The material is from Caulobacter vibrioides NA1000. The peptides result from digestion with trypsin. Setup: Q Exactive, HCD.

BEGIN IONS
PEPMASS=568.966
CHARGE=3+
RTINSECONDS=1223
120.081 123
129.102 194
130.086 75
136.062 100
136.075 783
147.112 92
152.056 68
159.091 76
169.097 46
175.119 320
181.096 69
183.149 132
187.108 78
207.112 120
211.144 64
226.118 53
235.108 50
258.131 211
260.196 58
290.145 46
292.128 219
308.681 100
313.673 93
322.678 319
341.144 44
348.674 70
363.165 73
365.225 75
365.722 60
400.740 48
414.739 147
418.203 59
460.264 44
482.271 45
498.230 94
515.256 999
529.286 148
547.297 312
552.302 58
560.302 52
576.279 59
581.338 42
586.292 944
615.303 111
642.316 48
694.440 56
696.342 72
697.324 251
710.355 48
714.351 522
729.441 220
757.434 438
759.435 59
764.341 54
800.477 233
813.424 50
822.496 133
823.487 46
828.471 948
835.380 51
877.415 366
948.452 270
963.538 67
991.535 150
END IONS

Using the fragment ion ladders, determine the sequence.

The precursor at m/z 568.966, charge 3+, has a neutral mass of 1703.876 Da.

y-ion series, C-terminus onward, starting at 19.018 (water plus a proton):
y1 175.119: +156.101 = R
y2 290.145: +115.026 = D
y3 418.203: +128.058 = Q
y4 515.256: +97.053 = P
y5 586.292: +71.036 = A
y6 714.351: +128.059 = Q
y7 877.415: +163.064 = Y
y8 948.452: +71.037 = A
From: last y ion; to: whole peptide (MH+); difference: 756.43 = an unread stretch

Stepping through the b ions from the N-terminus, beginning from a proton (1.007):
b? 460.264: +459.257 = an unread stretch
b? 547.297: +87.033 = S
b? 757.434: +210.137 = a gap consistent with L/I + P
b? 828.471: +71.037 = A
b? 991.535: +163.064 = Y

Combined: <gap 459.257>S<gap 210.137>AYQAPQDR. These steps give only the mass of each gap.

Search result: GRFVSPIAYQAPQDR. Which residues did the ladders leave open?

459.257 Da is GRFV, whose residues add up to 459.259.
210.137 Da is PI, whose residues add up to 210.137.
Total: 1703.874 Da calculated, 1703.876 Da from the precursor.

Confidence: very high, 99%
What each peak is:
175.119	y1 +R
290.145	y2 +D
418.203	y3 +Q
515.256	y4 +P
258.131	y4^2
586.292	y5 +A
714.351	y6 +Q
877.415	y7 +Y
948.452	y8 +A
460.264	b4
547.297	b5 +S
322.678	b6^2 +P
757.434	b7 +I
828.471	b8 +A
414.739	b8^2
991.535	b9 +Y
560.302	b10^2 +Q
498.230	y4-NH3
696.342	y6-H2O
697.324	y6-NH3
348.674	y6-H2O^2
529.286	b5-H2O
313.673	b6-H2O^2
729.441	a7
800.477	a8
963.538	a9
169.097	int(AP)
183.149	int(PI-CO)
187.108	int(VS)
207.112	int(AY-CO)
211.144	int(PI)
226.118	int(PQ)
235.108	int(AY)
292.128	int(YQ)
341.144	int(PQD)
363.165	int(AYQ)
120.081	Imm-F
136.075	Imm-Y